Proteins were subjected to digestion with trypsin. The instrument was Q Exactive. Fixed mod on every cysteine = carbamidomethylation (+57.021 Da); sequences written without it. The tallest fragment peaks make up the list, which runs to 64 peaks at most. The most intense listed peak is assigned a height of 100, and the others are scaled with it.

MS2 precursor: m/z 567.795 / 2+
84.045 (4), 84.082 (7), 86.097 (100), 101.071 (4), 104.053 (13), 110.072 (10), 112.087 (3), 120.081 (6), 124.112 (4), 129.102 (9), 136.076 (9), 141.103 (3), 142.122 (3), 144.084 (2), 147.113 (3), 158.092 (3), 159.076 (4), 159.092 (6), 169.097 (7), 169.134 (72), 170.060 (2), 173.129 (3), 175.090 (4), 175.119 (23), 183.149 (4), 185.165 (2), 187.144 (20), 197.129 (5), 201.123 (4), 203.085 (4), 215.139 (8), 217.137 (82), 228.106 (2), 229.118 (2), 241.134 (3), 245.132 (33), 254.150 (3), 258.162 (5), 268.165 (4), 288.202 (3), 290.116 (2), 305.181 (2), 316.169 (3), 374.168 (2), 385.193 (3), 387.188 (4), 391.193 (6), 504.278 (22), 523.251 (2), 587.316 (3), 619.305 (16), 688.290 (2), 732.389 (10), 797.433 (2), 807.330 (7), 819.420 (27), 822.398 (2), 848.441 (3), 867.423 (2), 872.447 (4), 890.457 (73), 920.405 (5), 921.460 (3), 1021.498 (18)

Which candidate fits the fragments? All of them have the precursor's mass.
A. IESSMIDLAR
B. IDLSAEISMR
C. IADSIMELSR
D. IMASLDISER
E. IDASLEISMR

Option: D; peptide: IMASLDISER. Per candidate, the matched b and y ions number 2 for A, 3 for B, 4 for C, 10 for D and 4 for E.

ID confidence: 99%
Annotation: Imm-E-H2O = 84.045, Imm-L/I = 86.097, Imm-M = 104.053, Imm-R-NH3 = 112.087, y1-NH3 = 158.092, internal-AS = 159.076, internal-SL-CO = 173.129, internal-MA-CO = 175.090, y1 = 175.119, internal-SL = 201.123, internal-MA = 203.085, a2 = 217.137, internal-LD = 229.118, b2 = 245.132, internal-MAS = 290.116, b3 = 316.169, y3-NH3 = 374.168, b4-H2O = 385.193, internal-ASLD = 387.188, y3 = 391.193, y4 = 504.278, y5 = 619.305, y6 = 732.389, y7 = 819.420, y8-H2O = 872.447, y8 = 890.457, y9 = 1021.498